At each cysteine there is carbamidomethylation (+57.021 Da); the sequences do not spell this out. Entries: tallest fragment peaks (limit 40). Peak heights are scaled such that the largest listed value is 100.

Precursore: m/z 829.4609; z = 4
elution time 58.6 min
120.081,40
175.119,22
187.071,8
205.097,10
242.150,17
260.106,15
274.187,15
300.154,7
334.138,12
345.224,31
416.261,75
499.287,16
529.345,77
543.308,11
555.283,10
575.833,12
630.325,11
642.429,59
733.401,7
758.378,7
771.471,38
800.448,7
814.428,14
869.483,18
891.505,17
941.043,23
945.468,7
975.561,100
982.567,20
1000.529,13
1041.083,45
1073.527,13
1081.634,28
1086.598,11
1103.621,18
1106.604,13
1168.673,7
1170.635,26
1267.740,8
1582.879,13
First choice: LQANQKSVLVSVSEVKAVAEMQFGELLAAVR, probability 0.98
Modifications: none; Mass error: +2.3 ppm; Share of listed intensity explained: 90%; Species: Homo sapiens; Neutral mass: 3313.814 Da; Order not shown by the fragments: L1-Q2, A3-Q5, K6-V8, S13-V15, K16-A17, A19-E20, F23-G24
Ion assignments:
120.08	imm(F)
175.12	y1
187.07	GE internal
205.10	FG internal
242.15	b2
260.11	MQ internal
274.19	y2
300.15	VAE internal
334.14	FGE internal
345.22	y3
416.26	y4
529.35	y5
543.31	y10-H2O^2+
555.28	b5
575.83	b11-H2O^2+
642.43	y6
733.40	b14-H2O^2+
771.47	y7
869.48	b8
891.51	b17^2+
941.04	b18^2+
975.56	y9
982.57	b9
1041.08	b20^2+
1081.63	b10
1086.60	y10-NH3
1103.62	y10
1106.60	b21^2+
1168.67	b11
1170.64	b22^2+
1267.74	b12
1582.88	b15

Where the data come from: organism=Homo sapiens. The protease used was trypsin. The spectra were recorded with HCD fragmentation.